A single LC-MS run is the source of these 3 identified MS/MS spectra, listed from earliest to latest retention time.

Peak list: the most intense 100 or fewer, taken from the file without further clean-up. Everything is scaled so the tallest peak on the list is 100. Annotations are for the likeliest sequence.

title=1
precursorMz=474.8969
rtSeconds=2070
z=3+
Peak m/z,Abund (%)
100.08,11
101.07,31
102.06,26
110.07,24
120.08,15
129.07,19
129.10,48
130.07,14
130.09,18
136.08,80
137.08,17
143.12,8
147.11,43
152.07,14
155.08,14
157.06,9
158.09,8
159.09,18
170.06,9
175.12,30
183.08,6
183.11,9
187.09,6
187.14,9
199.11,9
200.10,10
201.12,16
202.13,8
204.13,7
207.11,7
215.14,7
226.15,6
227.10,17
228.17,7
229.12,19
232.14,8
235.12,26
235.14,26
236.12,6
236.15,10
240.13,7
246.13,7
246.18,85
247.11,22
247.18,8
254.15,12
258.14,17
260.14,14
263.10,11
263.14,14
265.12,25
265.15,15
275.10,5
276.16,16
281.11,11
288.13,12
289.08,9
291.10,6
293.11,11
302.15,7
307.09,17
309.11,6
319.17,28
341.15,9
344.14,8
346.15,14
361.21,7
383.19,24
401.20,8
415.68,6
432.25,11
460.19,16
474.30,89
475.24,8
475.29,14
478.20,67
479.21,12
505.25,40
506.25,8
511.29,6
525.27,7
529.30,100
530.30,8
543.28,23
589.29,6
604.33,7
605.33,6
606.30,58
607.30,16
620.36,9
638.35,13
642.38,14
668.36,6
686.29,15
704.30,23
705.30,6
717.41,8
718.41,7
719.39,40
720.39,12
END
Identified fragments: 102.06 -> imm E, 110.07 -> imm H, 158.09 -> y1-NH3, 159.09 -> imm W, 175.12 -> y1, 232.14 -> y2, 235.12 -> b2, 236.12 -> b2 isotope, 288.13 -> b5++, 302.15 -> y3-NH3, 319.17 -> y3, 341.15 -> int. PEN, 344.14 -> b6-NH3++, 346.15 -> b3-H2O, 460.19 -> b4-H2O, 478.20 -> b4, 479.21 -> b4 isotope, 505.25 -> y4, 506.25 -> y4 isotope, 606.30 -> y5, 607.30 -> y5 isotope, 686.29 -> b6-H2O, 704.30 -> b6, 705.30 -> b6 isotope, 719.39 -> y6, 720.39 -> y6 isotope
Peptide: HPENPEITWSGR 0.99
Mods: none
Explained intensity: 30%
Cleavages seen: 9 of 11
Observed mass: 1421.669 Da
Residues whose order the peaks leave open: H1-P2, E3-N4

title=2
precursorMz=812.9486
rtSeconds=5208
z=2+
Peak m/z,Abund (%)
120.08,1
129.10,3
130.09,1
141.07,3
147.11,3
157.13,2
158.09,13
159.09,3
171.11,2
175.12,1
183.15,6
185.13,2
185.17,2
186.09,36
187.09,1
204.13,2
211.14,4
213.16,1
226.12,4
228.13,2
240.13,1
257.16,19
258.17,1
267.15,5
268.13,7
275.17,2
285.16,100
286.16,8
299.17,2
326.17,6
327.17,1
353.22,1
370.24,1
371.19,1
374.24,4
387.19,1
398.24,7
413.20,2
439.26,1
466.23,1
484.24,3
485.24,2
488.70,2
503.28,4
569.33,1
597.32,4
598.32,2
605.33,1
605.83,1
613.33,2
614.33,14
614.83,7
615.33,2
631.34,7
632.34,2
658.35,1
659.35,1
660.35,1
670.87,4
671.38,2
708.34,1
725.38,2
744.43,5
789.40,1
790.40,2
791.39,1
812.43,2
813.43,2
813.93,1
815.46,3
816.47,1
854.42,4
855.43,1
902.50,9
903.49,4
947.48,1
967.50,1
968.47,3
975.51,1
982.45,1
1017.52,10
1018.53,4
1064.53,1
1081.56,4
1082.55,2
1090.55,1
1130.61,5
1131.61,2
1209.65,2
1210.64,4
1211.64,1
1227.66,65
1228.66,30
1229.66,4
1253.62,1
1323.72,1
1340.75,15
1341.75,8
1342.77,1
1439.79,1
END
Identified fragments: 129.10 -> y1-H2O, 130.09 -> y1-NH3, 147.11 -> y1, 157.13 -> int. AI-CO, 158.09 -> a2, 171.11 -> int. AV, 183.15 -> int. LP-CO, 185.13 -> int. AI, 185.17 -> int. VL-CO, 186.09 -> b2, 187.09 -> b2 isotope, 211.14 -> int. LP, 213.16 -> int. VL, 228.13 -> int. NL, 257.16 -> a3, 258.17 -> a3 isotope, 267.15 -> b3-H2O, 268.13 -> b3-NH3, 285.16 -> b3, 286.16 -> b3 isotope, 326.17 -> int. PLD, 370.24 -> a4, 371.19 -> int. IQE, 374.24 -> y3, 387.19 -> int. LDSA, 398.24 -> b4, 413.20 -> int. PLDS, 439.26 -> int. LPLD, 484.24 -> int. PLDSA, 485.24 -> int. PLDSA isotope, 503.28 -> y4, 597.32 -> int. PLDSAI, 598.32 -> int. PLDSAI isotope, 605.33 -> y11-H2O++, 605.83 -> y11-H2O++ isotope, 613.33 -> y5-H2O, 614.33 -> y11++, 614.83 -> y11++ isotope, 631.34 -> y5, 632.34 -> y5 isotope, 670.87 -> y12++, 671.38 -> y12++ isotope, 744.43 -> y6, 815.46 -> y7, 816.47 -> y7 isotope, 902.50 -> y8, 903.49 -> y8 isotope, 1017.52 -> y9, 1018.53 -> y9 isotope, 1130.61 -> y10, 1131.61 -> y10 isotope, 1209.65 -> y11-H2O, 1210.64 -> y11-NH3, 1211.64 -> y11-NH3 isotope, 1227.66 -> y11, 1228.66 -> y11 isotope, 1229.66 -> y11 2nd isotope, 1323.72 -> y12-NH3, 1340.75 -> y12, 1341.75 -> y12 isotope
Peptide: NAVLPLDSAIQENLK 0.99
Mods: none
Explained intensity: 88%
Cleavages seen: 12 of 14
Observed mass: 1623.883 Da
Residues whose order the peaks leave open: N1-A2, N13-L14

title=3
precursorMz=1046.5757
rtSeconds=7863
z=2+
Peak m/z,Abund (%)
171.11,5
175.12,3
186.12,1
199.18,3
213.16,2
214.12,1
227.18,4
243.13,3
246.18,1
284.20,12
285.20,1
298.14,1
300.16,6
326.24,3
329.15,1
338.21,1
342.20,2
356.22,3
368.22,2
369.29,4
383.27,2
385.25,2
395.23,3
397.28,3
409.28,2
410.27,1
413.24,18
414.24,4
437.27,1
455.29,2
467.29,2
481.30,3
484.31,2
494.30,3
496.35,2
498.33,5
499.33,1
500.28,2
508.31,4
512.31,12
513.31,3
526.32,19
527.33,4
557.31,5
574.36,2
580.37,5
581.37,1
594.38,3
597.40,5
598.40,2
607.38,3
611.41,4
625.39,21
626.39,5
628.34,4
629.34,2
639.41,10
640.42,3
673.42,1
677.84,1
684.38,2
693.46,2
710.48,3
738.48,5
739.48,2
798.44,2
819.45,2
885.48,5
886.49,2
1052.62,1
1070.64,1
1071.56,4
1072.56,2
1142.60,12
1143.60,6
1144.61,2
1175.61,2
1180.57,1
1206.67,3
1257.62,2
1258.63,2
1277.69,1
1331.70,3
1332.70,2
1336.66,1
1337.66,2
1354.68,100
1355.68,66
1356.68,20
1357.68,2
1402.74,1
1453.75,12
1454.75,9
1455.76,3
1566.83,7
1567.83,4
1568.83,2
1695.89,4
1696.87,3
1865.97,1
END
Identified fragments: 171.11 -> int. LG, 175.12 -> y1, 199.18 -> a2, 213.16 -> int. LV, 227.18 -> b2, 243.13 -> int. LE, 284.20 -> b3, 285.20 -> b3 isotope, 300.16 -> int. GLE, 338.21 -> int. LEL-H2O, 342.20 -> int. ELV, 356.22 -> int. LEL, 369.29 -> a4, 397.28 -> b4, 413.24 -> int. LGLE, 414.24 -> int. LGLE isotope, 455.29 -> int. LELV, 498.33 -> a5, 499.33 -> a5 isotope, 500.28 -> y4, 508.31 -> b5-H2O, 526.32 -> b5, 527.33 -> b5 isotope, 557.31 -> y5, 611.41 -> a6, 628.34 -> y6, 629.34 -> y6 isotope, 639.41 -> b6, 640.42 -> b6 isotope, 677.84 -> y13++, 710.48 -> a7, 738.48 -> b7, 739.48 -> b7 isotope, 798.44 -> y8, 885.48 -> y9, 886.49 -> y9 isotope, 1071.56 -> y10, 1072.56 -> y10 isotope, 1142.60 -> y11, 1143.60 -> y11 isotope, 1144.61 -> y11 2nd isotope, 1257.62 -> y12, 1258.63 -> y12 isotope, 1336.66 -> y13-H2O, 1337.66 -> y13-NH3, 1354.68 -> y13, 1355.68 -> y13 isotope, 1356.68 -> y13 2nd isotope, 1357.68 -> y13 3rd isotope, 1453.75 -> y14, 1454.75 -> y14 isotope, 1455.76 -> y14 2nd isotope, 1566.83 -> y15, 1567.83 -> y15 isotope, 1568.83 -> y15 2nd isotope, 1865.97 -> y18
Peptide: ILGLELVPDAWSGIAGPVER 0.99
Mods: none
Explained intensity: 77%
Cleavages seen: 15 of 19
Observed mass: 2091.137 Da
Residues whose order the peaks leave open: G13-I14, P17-E19

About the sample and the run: The sample was taken from Paracoccus denitrificans PD1222. Mid-exponential cells in minimal medium with succinate or glycolate; SDS lysis with heat and sonication, TCEP reduction, iodoacetamide alkylation, SP3 cleanup, trypsin digestion, C18 desalting; LC-MS/MS on Q Exactive. Sample details: strain: PD1222; material: cells; time: mid-exponential phase; extract: SDS lysate, tryptic peptides (SP3). Digestion of the proteins employed trypsin. Instrument | Q Exactive.